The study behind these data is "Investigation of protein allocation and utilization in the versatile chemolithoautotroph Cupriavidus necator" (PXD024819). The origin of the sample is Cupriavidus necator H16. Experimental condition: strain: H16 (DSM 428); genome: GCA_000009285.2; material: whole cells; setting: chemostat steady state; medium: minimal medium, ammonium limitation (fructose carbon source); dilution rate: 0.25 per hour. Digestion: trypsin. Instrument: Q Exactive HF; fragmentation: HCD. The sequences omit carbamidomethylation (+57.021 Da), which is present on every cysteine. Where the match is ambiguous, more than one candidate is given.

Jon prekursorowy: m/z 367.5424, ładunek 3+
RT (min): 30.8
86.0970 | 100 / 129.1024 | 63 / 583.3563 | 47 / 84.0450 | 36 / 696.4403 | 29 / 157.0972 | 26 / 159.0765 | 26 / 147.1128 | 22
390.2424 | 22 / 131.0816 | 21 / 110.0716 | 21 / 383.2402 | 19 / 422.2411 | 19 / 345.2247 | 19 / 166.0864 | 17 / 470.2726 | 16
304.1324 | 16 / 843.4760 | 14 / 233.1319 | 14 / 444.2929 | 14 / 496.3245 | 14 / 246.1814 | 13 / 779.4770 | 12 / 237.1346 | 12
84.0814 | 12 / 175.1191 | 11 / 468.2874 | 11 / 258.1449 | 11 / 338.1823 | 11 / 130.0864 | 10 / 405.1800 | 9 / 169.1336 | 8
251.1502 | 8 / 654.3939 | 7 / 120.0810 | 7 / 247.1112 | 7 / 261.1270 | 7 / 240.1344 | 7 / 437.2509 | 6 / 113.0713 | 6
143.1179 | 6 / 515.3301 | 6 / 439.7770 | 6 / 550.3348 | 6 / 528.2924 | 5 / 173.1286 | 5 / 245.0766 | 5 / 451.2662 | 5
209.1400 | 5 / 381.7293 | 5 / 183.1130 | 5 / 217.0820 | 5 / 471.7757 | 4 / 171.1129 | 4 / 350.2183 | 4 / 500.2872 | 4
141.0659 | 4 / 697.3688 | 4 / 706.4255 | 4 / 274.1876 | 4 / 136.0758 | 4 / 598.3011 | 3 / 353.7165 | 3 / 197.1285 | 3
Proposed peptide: TGVM[Oxidation]LSLHVK (very high, 99%)
Mods: oxidation on M4 | Calculated mass: 1099.6060 Da | Cleavages seen: 9 of 9 | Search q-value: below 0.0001 | Observed mass: 1099.605 Da | Order not shown by the fragments: none
Peaks accounted for: immonium K-NH3 (84.0814); immonium L/I (86.0970); immonium H (110.0716); y1-H2O (129.1024); y1-NH3 (130.0864); a2 (131.0816); b2-H2O (141.0659); y1 (147.1128); int(GV) (157.0972); b2 (159.0765); int(HV-CO) (209.1400); int(M[Oxidation]L-CO) (233.1319); int(HV) (237.1346); b3-H2O (240.1344); y2 (246.1814); int(VM[Oxidation]) (247.1112); int(LH) (251.1502); b3 (258.1449); int(M[Oxidation]L) (261.1270); int(GVM[Oxidation]) (304.1324); int(SLH) (338.1823); int(LHV) (350.2183); y3 (383.2402); y7-CH4SO^2 (390.2424); b4 (405.1800); y7^2 (422.2411); int(SLHV) (437.2509); y8-CH4SO^2 (439.7770); int(LSLH) (451.2662); y9-CH4SO^2 (468.2874); y8^2 (471.7757); y4 (496.3245); y9^2 (500.2872); y5 (583.3563); y6 (696.4403); y7-CH4SO (779.4770); y7 (843.4760)
Another precursor seems to contribute: IRAEIAVAVR [z=3] - y1 (175.1191); y2 (274.1876); y3 (345.2247); y4 (444.2929); b4 (470.2726); y5 (515.3301); b6 (654.3939)